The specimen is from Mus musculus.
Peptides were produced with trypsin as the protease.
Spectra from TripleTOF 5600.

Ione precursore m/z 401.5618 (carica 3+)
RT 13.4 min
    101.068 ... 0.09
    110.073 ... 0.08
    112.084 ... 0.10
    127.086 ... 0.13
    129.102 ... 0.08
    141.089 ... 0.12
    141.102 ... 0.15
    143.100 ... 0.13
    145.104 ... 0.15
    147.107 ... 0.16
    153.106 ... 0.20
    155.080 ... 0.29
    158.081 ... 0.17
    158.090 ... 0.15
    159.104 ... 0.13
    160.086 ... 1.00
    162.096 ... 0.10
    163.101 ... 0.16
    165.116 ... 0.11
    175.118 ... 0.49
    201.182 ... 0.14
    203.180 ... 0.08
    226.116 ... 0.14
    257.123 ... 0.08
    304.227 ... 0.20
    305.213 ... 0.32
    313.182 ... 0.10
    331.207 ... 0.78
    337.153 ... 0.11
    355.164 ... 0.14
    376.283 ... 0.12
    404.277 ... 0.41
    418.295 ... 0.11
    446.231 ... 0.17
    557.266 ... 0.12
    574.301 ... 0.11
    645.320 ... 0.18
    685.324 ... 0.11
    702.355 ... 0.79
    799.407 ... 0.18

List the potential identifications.
1. [iTRAQ8plex]-VPGAQDGVR (99%)

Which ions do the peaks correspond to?
* 702.355 = y(7)
* 331.207 = y(3)
* 175.118 = y(1)
* 404.277 = b(1)
* 305.213 = tag ion
* 155.080 = int PG
* 645.320 = y(6)
* 799.407 = y(8)
* 446.231 = y(4)
* 158.090 = y(1)-NH3
* 226.116 = int PGA
* 127.086 = int PG-CO
* 376.283 = a(1)
* 557.266 = y(5)-NH3
* 574.301 = y(5)
* 685.324 = y(7)-NH3
* 257.123 = int GAQ

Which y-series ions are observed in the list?
y1, y3, y4, y5, y6, y7 and y8.

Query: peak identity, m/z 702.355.
m/z 702.355: y(7), the last 7 residues (GAQDGVR), charge 1+.